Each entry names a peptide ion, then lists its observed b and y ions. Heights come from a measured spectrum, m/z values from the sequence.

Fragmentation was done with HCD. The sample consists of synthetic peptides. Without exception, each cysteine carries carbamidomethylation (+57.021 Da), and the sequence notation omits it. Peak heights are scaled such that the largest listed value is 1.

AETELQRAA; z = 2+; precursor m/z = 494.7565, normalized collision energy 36
161.0921,0.03 y2
201.0870,0.50 b2
279.6715,0.01 y5^2
302.1347,0.07 b3
317.1932,0.21 y3
431.1772,0.02 b4
445.2518,0.51 y4
558.3358,0.95 y5
687.3784,0.48 y6
788.4261,1.00 y7
828.4210,0.01 b7
899.4581,0.07 b8
917.4687,0.04 y8

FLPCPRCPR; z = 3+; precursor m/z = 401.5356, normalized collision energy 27
261.1598,0.02 b2
343.1818,0.04 y5^2
423.1971,0.03 y6^2
471.7234,1.00 y7^2
528.2655,0.04 y8^2

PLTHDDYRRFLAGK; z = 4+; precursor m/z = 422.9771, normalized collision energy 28
147.1128,0.04 y1
204.1343,0.02 y2
211.1441,0.07 b2
275.1714,0.01 y3
312.1918,0.01 b3
337.5347,1.00 y8^3
375.8770,0.11 y9^3
414.2193,0.03 y10^3
459.9056,0.31 y11^3
493.5881,0.79 y12^3
505.7983,0.42 y8^2
514.9319,0.04 b13^3
531.2828,0.32 y13^3
535.3239,0.04 y5
563.3118,0.04 y9^2
564.2776,0.02 b5
620.8253,0.12 y10^2
679.3046,0.11 b6
689.3547,0.12 y11^2
739.8786,0.08 y12^2

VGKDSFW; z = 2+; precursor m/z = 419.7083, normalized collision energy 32
157.0972,0.08 b2
205.0972,1.00 y1
244.1292,0.16 b5^2
285.1921,0.09 b3
352.1656,0.14 y2
370.1741,0.08 y6^2
400.2191,0.24 b4
487.2511,0.14 b5
634.3195,0.27 b6
682.3195,0.12 y5
739.3409,0.85 y6

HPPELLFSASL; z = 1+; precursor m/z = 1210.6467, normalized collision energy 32
235.1190,0.40 b2
461.2143,0.07 b4
524.2715,0.03 y5
574.2984,0.11 b5
637.3555,0.03 y6
687.3824,0.18 b6
834.4509,0.14 b7
921.4828,0.07 b8
976.5350,0.09 y9
992.5200,0.08 b9
1073.5878,1.00 y10
1079.5520,0.10 b10

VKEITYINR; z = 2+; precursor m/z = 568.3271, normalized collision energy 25
175.1190,0.02 y1
228.1707,0.33 b2
289.1619,0.03 y2
357.2133,0.16 b3
402.2459,0.05 y3
470.2973,0.08 b4
518.7929,0.38 y8^2
565.3093,0.13 y4
571.3450,0.04 b5
666.3569,0.37 y5
734.4083,0.02 b6
779.4410,0.31 y6
847.4924,0.02 b7
908.4836,1.00 y7
1036.5786,0.01 y8